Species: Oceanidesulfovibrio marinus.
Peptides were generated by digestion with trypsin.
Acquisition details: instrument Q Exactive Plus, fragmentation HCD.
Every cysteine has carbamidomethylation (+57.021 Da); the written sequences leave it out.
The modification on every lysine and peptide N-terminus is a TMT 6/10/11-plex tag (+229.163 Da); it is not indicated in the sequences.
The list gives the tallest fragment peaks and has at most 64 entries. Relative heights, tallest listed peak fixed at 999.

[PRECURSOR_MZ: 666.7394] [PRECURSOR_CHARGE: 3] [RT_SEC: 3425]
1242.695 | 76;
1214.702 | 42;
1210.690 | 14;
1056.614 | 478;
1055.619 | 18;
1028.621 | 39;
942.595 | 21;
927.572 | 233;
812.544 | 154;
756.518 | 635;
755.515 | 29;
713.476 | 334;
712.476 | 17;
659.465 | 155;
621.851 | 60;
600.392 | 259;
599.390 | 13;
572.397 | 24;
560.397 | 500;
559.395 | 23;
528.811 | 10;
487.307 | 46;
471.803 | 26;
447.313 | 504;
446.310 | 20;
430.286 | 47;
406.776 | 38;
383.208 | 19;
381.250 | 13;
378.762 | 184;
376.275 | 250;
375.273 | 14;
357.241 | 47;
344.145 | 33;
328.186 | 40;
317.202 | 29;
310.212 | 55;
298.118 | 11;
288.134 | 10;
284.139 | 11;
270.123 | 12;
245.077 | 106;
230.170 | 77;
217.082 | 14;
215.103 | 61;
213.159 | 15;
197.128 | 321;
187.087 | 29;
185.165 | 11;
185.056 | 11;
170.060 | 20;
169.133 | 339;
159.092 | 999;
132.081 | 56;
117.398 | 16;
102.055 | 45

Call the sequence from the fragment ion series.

The precursor at m/z 666.7394 with charge 3+ has a neutral mass of 1997.196 Da.

The y ladder begins at 19.018 (water plus a proton) and is read from the C-terminus:
y1 376.275: +357.257 = K(+229.16)
y2 447.313: +71.038 = A
y3 560.397: +113.084 = L/I
y4 659.465: +99.068 = V
y5 756.518: +97.053 = P
y6 942.595: +186.077 = W
Step from the final y ion to the whole peptide (MH+): 1055.61 = an unresolved gap

b ions in order from the N-terminus, measured from a proton (1.007):
b1 317.202: +316.195 = S with the terminal +229.16
b2 430.286: +113.084 = L/I
b3 487.307: +57.021 = G
b4 600.392: +113.085 = L/I
b5 713.476: +113.084 = L/I
b6 812.544: +99.068 = V
b7 927.572: +115.028 = D
b8 1056.614: +129.042 = E
b9 1242.695: +186.081 = W

The matched peptide reads SIGLLVDEWPVIAK and has a calculated mass of 1997.197 Da. Telling L from I takes more than these masses.

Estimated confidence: high, 99%
Annotation: [(159.092, "immonium W"), (756.518, "y5"), (447.313, "y2"), (560.397, "y3"), (1056.614, "b8"), (169.133, "int PV-CO"), (713.476, "b5"), (197.128, "int PV"), (600.392, "b4"), (376.275, "y1"), (927.572, "b7"), (378.762, "y5^2"), (659.465, "y4"), (812.544, "b6"), (245.077, "int DE"), (230.170, "tag ion"), (1242.695, "b9"), (215.103, "int VD"), (310.212, "int PVI"), (430.286, "b2"), (487.307, "b3"), (102.055, "immonium E"), (1214.702, "a9"), (328.186, "int LVD"), (1028.621, "a8"), (344.145, "int VDE"), (317.202, "b1"), (471.803, "y6^2"), (572.397, "a4"), (942.595, "y6"), (383.208, "int WPV"), (213.159, "int LV"), (217.082, "int DE-CO"), (381.250, "int PVIA"), (284.139, "int WP"), (185.165, "int LV-CO")]